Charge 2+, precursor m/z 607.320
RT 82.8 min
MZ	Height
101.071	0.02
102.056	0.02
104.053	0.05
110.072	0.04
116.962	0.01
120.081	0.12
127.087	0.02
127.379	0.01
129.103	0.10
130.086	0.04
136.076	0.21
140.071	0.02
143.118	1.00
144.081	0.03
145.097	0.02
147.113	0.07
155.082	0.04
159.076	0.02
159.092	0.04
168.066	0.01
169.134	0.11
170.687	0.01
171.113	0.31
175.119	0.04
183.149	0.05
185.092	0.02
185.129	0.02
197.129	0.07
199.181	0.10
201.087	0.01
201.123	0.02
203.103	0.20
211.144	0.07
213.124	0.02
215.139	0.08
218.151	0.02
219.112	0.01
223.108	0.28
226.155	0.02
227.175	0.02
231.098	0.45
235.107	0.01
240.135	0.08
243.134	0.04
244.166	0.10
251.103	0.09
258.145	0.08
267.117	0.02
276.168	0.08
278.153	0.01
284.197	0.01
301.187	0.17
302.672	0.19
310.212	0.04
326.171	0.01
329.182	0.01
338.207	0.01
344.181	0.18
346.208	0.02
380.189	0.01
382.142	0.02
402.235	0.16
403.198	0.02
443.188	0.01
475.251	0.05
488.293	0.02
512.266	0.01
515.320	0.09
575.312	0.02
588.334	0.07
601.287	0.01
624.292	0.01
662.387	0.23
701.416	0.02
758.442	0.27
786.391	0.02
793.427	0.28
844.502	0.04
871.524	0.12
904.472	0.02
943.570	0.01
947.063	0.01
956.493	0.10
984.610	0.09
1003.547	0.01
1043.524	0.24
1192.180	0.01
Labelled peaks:
y1 +K: 147.113
y2 +P: 244.166
y3 +G: 301.187
y4 +T: 402.235
y5 +L: 515.320
y6 +F: 662.387
y7 +M: 793.427
y8 +Y: 956.493
y9 +S: 1043.524
b2 +GI: 171.113
b3 +S: 258.145
y1-H2O: 129.103
y1-NH3: 130.086
y2-H2O: 226.155
b3-H2O: 240.135
b4-H2O: 403.198
a2: 143.118
GP-CO internal: 127.087
GP internal: 155.082
TG internal: 159.076
LT-H2O internal: 197.129
IS internal: 201.123
LT internal: 215.139
SY-CO internal: 223.108
SY internal: 251.103
SYM internal: 382.142
imm(M): 104.053
imm(F): 120.081
imm(Y): 136.076
Top candidate: GISYMFLTGPK
Confidence: 0.99
Theoretical neutral mass: 1212.6213 Da; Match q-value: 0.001; Precursor neutral mass: 1212.625 Da; Residues whose order the peaks leave open: G1-I2

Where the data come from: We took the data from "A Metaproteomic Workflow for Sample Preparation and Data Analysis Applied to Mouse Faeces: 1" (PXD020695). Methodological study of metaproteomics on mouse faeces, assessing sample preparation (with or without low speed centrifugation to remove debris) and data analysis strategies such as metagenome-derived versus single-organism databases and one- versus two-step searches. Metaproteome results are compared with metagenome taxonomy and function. Protease for the digest: trypsin. Fragmentation by HCD; spectra measured on Q Exactive HF.